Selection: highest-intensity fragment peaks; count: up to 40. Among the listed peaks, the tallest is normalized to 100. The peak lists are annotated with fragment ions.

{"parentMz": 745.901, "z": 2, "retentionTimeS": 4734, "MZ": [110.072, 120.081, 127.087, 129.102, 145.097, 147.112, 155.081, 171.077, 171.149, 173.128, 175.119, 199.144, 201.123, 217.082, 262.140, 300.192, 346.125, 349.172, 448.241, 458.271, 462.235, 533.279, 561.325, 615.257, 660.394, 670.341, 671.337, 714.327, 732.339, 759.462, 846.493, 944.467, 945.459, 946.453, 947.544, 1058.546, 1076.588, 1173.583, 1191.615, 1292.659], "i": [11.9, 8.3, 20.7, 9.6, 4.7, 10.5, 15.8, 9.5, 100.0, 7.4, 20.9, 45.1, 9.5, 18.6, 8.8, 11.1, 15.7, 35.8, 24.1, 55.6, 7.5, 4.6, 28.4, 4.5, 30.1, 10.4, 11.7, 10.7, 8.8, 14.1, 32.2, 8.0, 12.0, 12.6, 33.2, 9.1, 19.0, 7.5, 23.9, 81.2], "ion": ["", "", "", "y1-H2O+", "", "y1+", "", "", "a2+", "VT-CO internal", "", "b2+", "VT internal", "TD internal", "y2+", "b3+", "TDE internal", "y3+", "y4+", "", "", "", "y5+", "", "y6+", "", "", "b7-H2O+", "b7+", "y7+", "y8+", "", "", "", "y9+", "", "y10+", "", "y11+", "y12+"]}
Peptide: VVTDETSVVLVSDK, 0.99
Modified residues: none
Elemental formula: C64H111N15O25
Bonds covered: 12 of 13
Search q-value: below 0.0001
Protein match: Ankyrin-1 (Ank1, Q02357)
Measured neutral mass: 1489.787 Da
Residues whose order the peaks leave open: none

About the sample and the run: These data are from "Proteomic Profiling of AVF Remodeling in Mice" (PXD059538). The sample was prepared from Mus musculus. Experimental condition: material: inferior vena cava tissue; time: postoperative day 7. For digestion, trypsin was used. MS instrument: Q Exactive HF.